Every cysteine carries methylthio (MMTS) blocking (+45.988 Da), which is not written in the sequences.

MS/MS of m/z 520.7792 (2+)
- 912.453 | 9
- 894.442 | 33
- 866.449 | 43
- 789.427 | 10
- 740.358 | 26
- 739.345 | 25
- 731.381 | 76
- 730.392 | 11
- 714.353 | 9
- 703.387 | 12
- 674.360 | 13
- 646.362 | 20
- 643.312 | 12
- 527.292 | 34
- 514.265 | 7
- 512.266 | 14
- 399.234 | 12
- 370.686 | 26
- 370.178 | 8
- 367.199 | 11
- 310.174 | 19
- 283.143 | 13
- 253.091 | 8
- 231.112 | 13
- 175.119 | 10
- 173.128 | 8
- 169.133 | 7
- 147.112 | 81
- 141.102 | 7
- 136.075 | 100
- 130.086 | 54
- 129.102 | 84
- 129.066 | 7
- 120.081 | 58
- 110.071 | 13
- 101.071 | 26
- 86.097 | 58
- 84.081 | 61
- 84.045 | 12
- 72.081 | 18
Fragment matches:
y1 +K	147.11
y2 +Y	310.17
y3 +G	367.20
y4 +F	514.27
b3 +RLE	399.23
b4 +Q	527.29
b5 +F	674.36
b6 +G	731.38
b7 +Y	894.44
y1-18	129.10
y1-17	130.09
b6-17	714.35
a5	646.36
a6	703.39
a7	866.45
precursor-17^2+	512.27
imm. E-18	84.05
imm. K-17	84.08
imm. L/I	86.10
imm. Q	101.07
imm. F	120.08
imm. Y	136.08
Candidates, best first: {"RLEQFGYK": 0.99}
PTMs: none; Chemical formula: C48H73N13O13; Calculated monoisotopic mass: 1039.5451 Da; Bonds covered: 5 of 7; Neutral mass: 1039.544 Da; Order not shown by the fragments: R1-E3

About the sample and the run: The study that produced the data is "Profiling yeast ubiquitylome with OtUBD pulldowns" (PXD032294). Origin (species): Saccharomyces cerevisiae. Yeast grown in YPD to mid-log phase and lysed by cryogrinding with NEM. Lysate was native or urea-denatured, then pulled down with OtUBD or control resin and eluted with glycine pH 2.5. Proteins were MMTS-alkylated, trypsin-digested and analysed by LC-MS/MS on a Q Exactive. Recorded for this sample: material: whole cell lysate, affinity pulldown eluate; medium: YPD; time: mid-exponential phase. The enzyme used for digestion was trypsin. Acquired on Q Exactive.